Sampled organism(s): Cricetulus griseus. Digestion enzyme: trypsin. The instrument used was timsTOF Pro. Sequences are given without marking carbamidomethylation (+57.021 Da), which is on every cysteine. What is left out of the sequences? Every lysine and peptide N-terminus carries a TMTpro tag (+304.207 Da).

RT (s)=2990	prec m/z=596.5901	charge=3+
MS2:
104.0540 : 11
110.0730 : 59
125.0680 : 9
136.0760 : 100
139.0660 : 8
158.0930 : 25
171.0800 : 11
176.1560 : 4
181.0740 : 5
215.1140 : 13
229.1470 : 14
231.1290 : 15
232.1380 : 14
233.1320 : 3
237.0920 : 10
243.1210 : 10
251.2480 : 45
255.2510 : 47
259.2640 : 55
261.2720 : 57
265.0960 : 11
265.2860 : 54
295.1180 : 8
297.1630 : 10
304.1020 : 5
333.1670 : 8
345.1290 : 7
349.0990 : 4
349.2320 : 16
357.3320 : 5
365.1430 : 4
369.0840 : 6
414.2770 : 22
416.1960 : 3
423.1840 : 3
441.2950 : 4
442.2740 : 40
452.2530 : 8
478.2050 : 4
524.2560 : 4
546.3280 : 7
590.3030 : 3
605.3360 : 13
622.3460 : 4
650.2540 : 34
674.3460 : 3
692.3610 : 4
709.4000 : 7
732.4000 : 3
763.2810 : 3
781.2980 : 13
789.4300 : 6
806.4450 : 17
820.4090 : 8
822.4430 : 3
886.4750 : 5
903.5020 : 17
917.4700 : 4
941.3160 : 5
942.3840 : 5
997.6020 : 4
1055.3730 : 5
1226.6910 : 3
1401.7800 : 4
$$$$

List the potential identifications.
1. HYQNCMGDMDGR (confidence 0.99)

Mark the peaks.
imm(M) 104.0540 | imm(H) 110.0730 | imm(Y) 136.0760 | y1-17 158.0930 | y2-17 215.1140 | y2 232.1380 | int. CMG 349.0990 | a1 414.2770 | b1 442.2740 | y4 478.2050 | b2 605.3360 | y6 650.2540 | y7-18 763.2810 | y7 781.2980 | y8 941.3160 | y9 1055.3730

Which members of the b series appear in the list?
b1 and b2.

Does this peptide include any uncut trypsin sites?
The peptide contains none.

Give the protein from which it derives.
ADP-ribosylhydrolase ARH1 (H671_4g13178, A0A061I5M8), residues 91 to 102 (shared; other genes: 2).

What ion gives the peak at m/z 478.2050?
m/z 478.2050: y4, the last 4 residues (MDGR), charge 1+.